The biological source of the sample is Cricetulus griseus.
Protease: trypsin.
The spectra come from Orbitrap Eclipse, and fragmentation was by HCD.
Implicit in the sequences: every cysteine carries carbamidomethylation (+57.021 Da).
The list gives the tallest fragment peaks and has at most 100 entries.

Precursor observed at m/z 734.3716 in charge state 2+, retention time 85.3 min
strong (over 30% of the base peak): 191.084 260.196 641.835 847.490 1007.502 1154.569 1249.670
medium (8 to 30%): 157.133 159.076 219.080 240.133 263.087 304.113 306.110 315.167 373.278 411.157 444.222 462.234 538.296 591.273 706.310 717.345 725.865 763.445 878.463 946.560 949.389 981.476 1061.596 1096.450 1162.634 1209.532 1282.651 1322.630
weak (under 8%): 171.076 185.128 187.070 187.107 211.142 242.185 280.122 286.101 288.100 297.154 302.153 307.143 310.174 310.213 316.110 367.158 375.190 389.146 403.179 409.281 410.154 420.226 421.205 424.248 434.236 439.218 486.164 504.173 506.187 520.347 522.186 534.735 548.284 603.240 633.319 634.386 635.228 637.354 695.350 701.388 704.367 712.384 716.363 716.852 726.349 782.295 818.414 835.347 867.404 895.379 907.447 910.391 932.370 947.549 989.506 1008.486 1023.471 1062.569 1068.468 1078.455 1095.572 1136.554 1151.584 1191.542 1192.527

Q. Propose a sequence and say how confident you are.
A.
1) SMSTDVPLVVEYK 99%

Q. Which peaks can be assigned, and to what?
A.
- a2, 191.08
- b2, 219.08
- internal STD-H2O, 286.10
- b3-H2O, 288.10
- internal STD, 304.11
- b3, 306.11
- y2, 310.17
- internal VPL, 310.21
- b4-H2O, 389.15
- internal STDV, 403.18
- internal VPLV, 409.28
- y3-H2O, 421.21
- y7++, 424.25
- y3, 439.22
- b5-H2O, 504.17
- b5, 522.19
- b6-H2O, 603.24
- y5, 637.35
- internal PLVVEY, 701.39
- prec-NH3++, 725.87
- y7, 847.49
- y8, 946.56
- y9, 1061.60
- y10, 1162.63
- y11, 1249.67